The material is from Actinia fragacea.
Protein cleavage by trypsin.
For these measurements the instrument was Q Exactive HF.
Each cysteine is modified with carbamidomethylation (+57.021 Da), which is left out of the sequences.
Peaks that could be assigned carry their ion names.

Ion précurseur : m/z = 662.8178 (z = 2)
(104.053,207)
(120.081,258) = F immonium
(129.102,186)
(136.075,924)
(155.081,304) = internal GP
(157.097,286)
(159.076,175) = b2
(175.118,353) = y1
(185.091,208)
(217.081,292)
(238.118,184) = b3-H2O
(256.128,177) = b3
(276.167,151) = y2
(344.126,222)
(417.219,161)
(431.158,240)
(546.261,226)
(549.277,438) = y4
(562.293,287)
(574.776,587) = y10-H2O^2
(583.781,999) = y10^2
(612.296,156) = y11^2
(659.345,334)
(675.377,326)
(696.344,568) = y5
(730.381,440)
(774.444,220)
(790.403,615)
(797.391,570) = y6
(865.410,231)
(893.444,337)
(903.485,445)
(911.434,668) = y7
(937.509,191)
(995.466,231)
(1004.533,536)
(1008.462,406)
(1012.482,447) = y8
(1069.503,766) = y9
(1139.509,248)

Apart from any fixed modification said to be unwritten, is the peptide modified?
No reportable modification.

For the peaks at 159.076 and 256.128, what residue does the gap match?
Observed 97.052, residue mass 97.053, matched to proline (P).

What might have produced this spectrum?
TGPGTNTFSWTR
Estimated confidence: very high
Probably mixed in: TGYTLDITTGQR/2 at m/z 663.34, with 562.293 = y5, 675.377 = y6, 790.403 = y7, 903.485 = y8, 1004.533 = y9